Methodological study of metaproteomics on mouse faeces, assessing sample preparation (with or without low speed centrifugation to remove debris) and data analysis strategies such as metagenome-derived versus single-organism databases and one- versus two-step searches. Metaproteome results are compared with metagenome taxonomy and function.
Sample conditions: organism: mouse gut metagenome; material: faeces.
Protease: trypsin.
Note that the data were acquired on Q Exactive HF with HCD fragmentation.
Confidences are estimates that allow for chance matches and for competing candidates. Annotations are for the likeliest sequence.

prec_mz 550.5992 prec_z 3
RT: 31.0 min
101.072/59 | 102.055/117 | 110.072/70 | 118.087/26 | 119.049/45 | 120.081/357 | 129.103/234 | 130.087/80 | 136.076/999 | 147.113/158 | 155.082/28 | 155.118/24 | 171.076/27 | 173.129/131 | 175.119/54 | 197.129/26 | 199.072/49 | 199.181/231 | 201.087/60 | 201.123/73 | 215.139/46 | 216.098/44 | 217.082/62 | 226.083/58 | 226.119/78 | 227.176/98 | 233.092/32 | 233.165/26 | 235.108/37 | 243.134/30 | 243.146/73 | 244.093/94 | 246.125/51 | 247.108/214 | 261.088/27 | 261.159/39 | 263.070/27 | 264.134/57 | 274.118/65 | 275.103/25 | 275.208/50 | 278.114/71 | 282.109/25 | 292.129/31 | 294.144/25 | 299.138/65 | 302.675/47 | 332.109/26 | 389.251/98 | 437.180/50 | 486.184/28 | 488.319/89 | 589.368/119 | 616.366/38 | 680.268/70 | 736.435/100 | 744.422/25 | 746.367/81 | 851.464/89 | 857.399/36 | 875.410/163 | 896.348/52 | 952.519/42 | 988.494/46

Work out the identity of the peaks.
147.11: y1, 275.21: y2, 389.25: y3, 488.32: y4, 589.37: y5, 736.44: y6, 851.46: y7, 952.52: y8, 292.13: b2, 129.10: y1-H2O, 130.09: y1-NH3, 274.12: b2-H2O, 275.10: b2-NH3, 437.18: b3-H2O, 680.27: b5-H2O, 896.35: b7-H2O, 101.07: a1, 264.13: a2, 173.13: internal-TV-CO, 199.07: internal-TD-H2O, 201.12: internal-TV, 216.10: internal-NE-CO, 217.08: internal-TD, 226.08: internal-NE-H2O, 243.15: internal-NK, 244.09: internal-NE, 278.11: internal-YN, 102.06: Imm-E, 120.08: Imm-F, 136.08: Imm-Y

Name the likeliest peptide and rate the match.
QYYNETDFTVNKK
Estimated confidence: almost certain, 99%

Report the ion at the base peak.
mz=136.076; ion=Imm-Y; description=the immonium ion of tyrosine

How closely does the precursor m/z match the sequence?
m/z calculated: 550.5984. Resulting error: +1.5 ppm.

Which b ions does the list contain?
b2.

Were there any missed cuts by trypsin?
Missed after K12; count 1.